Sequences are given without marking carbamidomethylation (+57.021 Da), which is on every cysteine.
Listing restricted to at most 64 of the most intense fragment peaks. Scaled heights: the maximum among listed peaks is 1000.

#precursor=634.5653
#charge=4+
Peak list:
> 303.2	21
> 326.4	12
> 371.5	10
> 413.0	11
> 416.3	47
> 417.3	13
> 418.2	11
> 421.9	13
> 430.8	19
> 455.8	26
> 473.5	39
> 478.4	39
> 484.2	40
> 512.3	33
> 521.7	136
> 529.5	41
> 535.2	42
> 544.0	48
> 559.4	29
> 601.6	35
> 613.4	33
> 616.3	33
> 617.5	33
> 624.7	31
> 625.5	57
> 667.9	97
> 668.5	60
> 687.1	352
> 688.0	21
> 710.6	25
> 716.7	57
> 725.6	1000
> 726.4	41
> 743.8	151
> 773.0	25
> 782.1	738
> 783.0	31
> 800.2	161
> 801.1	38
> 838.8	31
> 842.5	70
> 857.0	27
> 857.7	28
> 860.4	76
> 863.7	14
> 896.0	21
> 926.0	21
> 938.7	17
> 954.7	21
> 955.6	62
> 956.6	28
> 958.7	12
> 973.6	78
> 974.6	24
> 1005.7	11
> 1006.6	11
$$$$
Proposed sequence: EKEMLNDLIDSNKGPFNDNTIK
ID confidence: firm
Mods: none
Molecular formula: C108H175N29O39S
Precursor error: -0.1 ppm
Share of listed intensity explained: 49%
Backbone bonds with an ion: 5 of 21
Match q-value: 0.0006
Order not shown by the fragments: E1-N6, S11-K22
Explained peaks: 521.7 [y14 3+], 667.9 [y12 2+], 725.6 [y13 2+], 782.1 [y14 2+], 860.4 [b7], 896.0 [y16 2+]

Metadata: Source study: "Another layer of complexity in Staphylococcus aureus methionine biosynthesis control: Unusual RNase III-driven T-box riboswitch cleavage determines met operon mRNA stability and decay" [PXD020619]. The sample was sourced from Staphylococcus aureus subsp. aureus str. Newman. Sample details: strain: Newman; material: cells; medium: chemically defined medium without methionine; treatment: methionine addition after methionine deprivation; dose: 10 mM methionine. Enzymatic digestion was performed using trypsin. Fragments were measured at unit resolution, so match them within 0.5 m/z.